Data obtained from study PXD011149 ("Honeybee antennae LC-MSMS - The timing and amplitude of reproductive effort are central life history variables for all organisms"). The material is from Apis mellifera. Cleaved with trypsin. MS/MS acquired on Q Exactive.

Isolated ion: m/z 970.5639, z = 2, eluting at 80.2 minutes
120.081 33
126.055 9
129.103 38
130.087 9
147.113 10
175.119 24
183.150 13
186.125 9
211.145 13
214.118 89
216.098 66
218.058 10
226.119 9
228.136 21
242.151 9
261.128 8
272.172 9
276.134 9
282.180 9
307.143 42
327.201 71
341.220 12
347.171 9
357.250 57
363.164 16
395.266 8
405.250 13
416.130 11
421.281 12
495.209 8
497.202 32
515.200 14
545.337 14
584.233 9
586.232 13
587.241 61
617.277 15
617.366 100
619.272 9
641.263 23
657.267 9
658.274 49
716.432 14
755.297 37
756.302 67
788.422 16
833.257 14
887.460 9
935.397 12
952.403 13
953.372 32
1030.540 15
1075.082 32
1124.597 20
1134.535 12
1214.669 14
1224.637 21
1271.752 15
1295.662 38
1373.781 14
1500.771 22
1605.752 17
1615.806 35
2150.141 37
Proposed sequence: VNLIQTSQVIQVPYPLK [very likely]
PTMs: none
Theoretical neutral mass: 1939.1142 Da
Precursor error: -0.5 ppm
Matched intensity: 28%
Cleavages seen: 7 of 16
Measured neutral mass: 1939.113 Da
Stretches of unproven order: V1-N2, I4-T6, S7-Q11, P13-Y14, P15-L16
Matched peaks:
y5 617.366
b2 214.118
b3 327.201
y3 357.250
y1-H2O 129.103
y11 1271.752
y6 716.432
internal NLI 341.220
y1 147.113
a2 186.125
y1-NH3 130.087
Looks chimeric with: TNFQATPPPILIDNGDAILENEKIER (3+, m/z 970.17): y1 175.119, b2 216.098, b3 363.164, y4 545.337, y6 788.422, y10 1214.669, y13 1500.771